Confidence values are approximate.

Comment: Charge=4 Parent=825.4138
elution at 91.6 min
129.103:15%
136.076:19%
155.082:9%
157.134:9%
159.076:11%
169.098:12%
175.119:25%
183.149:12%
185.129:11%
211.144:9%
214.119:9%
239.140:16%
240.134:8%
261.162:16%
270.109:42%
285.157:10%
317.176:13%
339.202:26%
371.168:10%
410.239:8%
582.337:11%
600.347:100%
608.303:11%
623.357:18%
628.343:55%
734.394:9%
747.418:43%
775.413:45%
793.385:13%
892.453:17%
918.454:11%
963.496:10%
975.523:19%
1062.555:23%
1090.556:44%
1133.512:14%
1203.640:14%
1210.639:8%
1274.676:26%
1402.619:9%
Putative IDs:
1. SADGGVSATTTANPGDPLQANVAIDS(fo)LFPAASVR (very low, 30%)
2. SADGGVSATTTANPGDPLQANVAIDSLFPAAS(fo)VR (very low, 5%)
3. something else (moderate, 65%)
Positional isomers that this scan does not fully resolve.
Peak labels (best match): 175.119 [y1 +R] | 600.347 [y6] | 747.418 [y7 +F] | 975.523 [y9 +S(fo)L] | 1090.556 [y10 +D] | 1203.640 [y11 +I] | 1274.676 [y12 +A] | 159.076 [b2 +SA] | 1133.512 [b13] | 1402.619 [b16 +PGD] | 582.337 [y6-H2O] | 155.082 [internal PG] | 157.134 [internal AI-CO] | 169.098 [internal PA] | 183.149 [internal PL-CO] | 185.129 [internal AI] | 211.144 [internal PL] | 214.119 [internal NV] | 240.134 [internal PAA] | 261.162 [internal LF] | 270.109 [internal PGD] | 285.157 [internal ANV] | 339.202 [internal PLQ] | 410.239 [internal PLQA] | 608.303 [internal PGDPLQ] | 623.357 [internal PLQANV]

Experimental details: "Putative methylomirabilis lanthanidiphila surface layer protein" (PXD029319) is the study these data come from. The sample originates from Candidatus Methylomirabilis lanthanidiphila. SDS-boiled, ultracentrifuged S-layer enrichment; urea denaturation, DTT/iodoacetamide, trypsin or chymotrypsin digestion, Oasis HLB desalting; nanoLC C18 gradient, Q Exactive Plus, Top10 DDA. Experimental condition: material: enriched S-layer patches from bioreactor enrichment culture; medium: nitrite mineral medium with methane; extract: S-layer enrichment (SDS boiling, ultracentrifugation). The proteins underwent trypsin digestion.